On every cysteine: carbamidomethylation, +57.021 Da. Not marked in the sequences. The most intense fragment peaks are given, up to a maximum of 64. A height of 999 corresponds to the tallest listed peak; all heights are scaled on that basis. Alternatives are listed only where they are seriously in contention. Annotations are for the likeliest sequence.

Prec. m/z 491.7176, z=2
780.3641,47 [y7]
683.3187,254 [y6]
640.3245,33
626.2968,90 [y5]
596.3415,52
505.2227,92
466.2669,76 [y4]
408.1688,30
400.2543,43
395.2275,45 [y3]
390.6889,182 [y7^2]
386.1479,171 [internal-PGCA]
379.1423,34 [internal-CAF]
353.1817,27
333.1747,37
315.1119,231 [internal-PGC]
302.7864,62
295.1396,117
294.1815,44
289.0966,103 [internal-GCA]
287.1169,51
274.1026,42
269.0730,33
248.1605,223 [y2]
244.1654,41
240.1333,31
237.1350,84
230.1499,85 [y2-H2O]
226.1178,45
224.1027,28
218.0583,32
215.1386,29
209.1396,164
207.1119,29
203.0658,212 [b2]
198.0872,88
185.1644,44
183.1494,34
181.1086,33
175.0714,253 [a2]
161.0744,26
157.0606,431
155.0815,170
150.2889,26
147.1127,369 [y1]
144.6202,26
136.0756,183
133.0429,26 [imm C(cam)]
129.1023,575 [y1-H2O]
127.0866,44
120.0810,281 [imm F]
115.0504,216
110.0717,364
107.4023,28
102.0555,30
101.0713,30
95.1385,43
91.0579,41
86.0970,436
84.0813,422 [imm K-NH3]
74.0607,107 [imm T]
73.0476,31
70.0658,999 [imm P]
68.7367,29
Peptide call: SDPGCAFTK, confident
PTMs: only the fixed ones
Chemical formula: C41H63N11O15S
Theoretical neutral mass: 981.4226 Da
Bond coverage: 7 of 8
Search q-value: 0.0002
Protein: Peroxiredoxin AHP1 (AHP1, P38013)
Neutral mass: 981.421 Da
Termini: one end was not made by the enzyme
Residues whose order the peaks leave open: S1-D2

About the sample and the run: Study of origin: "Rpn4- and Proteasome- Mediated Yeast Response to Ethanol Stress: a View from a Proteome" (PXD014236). Sample: Saccharomyces cerevisiae. Conditions of this sample: medium: YPD. Cleavage enzyme: trypsin. Instrument = Q Exactive HF.